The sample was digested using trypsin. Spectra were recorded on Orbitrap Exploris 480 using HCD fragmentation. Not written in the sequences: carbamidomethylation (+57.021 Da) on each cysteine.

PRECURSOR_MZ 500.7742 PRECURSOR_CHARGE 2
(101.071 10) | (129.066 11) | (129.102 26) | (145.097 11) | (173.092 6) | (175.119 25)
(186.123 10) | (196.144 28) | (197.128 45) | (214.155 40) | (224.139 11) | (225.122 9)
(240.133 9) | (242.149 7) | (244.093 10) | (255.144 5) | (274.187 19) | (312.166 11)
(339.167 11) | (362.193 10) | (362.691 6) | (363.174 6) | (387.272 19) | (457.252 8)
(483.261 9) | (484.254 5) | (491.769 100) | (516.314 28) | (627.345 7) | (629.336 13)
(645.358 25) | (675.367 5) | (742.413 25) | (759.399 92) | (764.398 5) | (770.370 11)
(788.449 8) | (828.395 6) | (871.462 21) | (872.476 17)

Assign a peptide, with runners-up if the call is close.
QINEEIVR
Chance of being right: 99%

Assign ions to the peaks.
a1 101.071
y1 175.119
a2 214.155
b2-H2O 224.139
b2-NH3 225.122
b2 242.149
int NE 244.093
y2 274.187
b3-NH3 339.167
y3 387.272
prec-H2O^2+ 491.769
y4 516.314
y5-H2O 627.345
y5 645.358
y6 759.399
y7 872.476

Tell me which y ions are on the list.
y1, y2, y3, y4, y5, y6 and y7.

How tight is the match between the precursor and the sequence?
From the calculated m/z, 500.7747, an error of -1.1 ppm follows.